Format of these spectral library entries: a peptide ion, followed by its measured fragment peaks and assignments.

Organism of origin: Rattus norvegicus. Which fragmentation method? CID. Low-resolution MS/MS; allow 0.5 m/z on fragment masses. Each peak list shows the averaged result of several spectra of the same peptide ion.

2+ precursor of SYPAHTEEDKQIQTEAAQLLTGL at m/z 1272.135
786.3	9	y8 or b7
915.3	17	b8 or y9
946.1	13	?
950.6	13	?
1002.8	19	?
1005.9	15	?
1012.4	10	b9-H2O
1014.7	30	b18²⁺
1030.4	35	b9
1031.4	15	b9 isotope
1044.3	11	?
1053.4	19	?
1054.2	13	?
1062.3	21	?
1063.1	23	y19²⁺
1071.3	79	?
1072.1	26	?
1081.6	9	?
1110.1	10	?
1113.8	10	?
1118.8	37	?
1119.6	21	?
1127.5	100	b20²⁺ or y11-NH3
1128.2	70	?
1129.3	10	?
1138.4	30	?
1144.5	13	y11
1147.0	33	y21²⁺
1147.7	45	?
1149.6	11	?
1158.6	14	b10
1159.5	13	b10 isotope
1160.8	13	?
1169.4	51	?
1177.9	75	b21²⁺
1178.8	59	?
1197.7	24	?
1198.7	16	?
1206.8	39	b22²⁺
1207.7	14	?
1217.7	22	?
1219.3	23	?
1245.9	10	?
1249.8	10	?
1250.6	10	?
1253.9	28	?
1254.4	65	?
1255.3	23	?
1399.6	42	b12
1400.5	24	b12 isotope
1513.8	26	y14
1514.7	16	y14 isotope
1527.6	31	b13
1528.6	20	b13 isotope
1610.8	9	y15-H2O or b14-H2O
1628.6	21	b14 or y15
1629.7	19	?
1757.6	34	b15 or y16
1758.7	29	?
1759.8	9	?
1828.7	19	b16
1829.8	15	b16 isotope
1899.7	23	b17
1900.8	16	b17 isotope
Est. probability: 99%